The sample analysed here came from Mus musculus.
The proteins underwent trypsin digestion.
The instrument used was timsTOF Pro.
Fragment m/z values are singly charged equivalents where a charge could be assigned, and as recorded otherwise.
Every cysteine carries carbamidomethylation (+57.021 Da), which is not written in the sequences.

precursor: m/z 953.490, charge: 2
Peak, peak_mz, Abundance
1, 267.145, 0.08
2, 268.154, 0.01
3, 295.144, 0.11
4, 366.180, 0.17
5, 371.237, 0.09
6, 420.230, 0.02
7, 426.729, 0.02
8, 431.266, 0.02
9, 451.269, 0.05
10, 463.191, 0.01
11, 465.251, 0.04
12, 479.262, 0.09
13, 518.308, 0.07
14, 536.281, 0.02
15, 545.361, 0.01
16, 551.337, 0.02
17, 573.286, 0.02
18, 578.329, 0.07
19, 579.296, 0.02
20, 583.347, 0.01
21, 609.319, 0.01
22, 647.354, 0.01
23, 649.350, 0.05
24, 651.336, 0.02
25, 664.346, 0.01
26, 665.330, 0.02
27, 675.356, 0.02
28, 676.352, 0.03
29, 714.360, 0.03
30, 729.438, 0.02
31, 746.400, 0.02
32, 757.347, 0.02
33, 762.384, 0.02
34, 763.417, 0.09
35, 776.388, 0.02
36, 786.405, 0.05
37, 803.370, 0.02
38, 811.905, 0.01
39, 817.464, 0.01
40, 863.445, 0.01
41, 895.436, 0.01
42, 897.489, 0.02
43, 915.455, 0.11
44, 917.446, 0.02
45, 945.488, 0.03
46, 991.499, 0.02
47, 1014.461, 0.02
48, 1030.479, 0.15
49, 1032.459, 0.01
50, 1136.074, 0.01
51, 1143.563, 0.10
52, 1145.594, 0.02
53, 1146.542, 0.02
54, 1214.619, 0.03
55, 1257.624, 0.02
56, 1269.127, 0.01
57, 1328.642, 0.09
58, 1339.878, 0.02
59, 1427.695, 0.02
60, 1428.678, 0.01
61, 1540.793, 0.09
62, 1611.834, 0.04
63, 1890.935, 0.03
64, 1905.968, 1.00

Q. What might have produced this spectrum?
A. FFALVNALDEHMFPVR
P(correct): 99%

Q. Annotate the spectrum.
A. y3+ +PVR 371.237 | y4+ +F 518.308 | y5+ +M 649.350 | y6+ +H 786.405 | y7+ +E 915.455 | y8+ +D 1030.479 | y9+ +L 1143.563 | y10+ +A 1214.619 | y11+ +N 1328.642 | y12+ +V 1427.695 | y12++ 714.360 | y13+ +L 1540.793 | y14+ +A 1611.834 | b2+ +FF 295.144 | b3+ +A 366.180 | b4+ +L 479.262 | b5+ +V 578.329 | b7+ +NA 763.417 | b11+ 1257.624 | y13-NH3++ 762.384 | b6-NH3+ 675.356 | b7-NH3+ 746.400 | a2+ 267.145 | a4+ 451.269 | parent+ 1905.968 | int FALV 431.266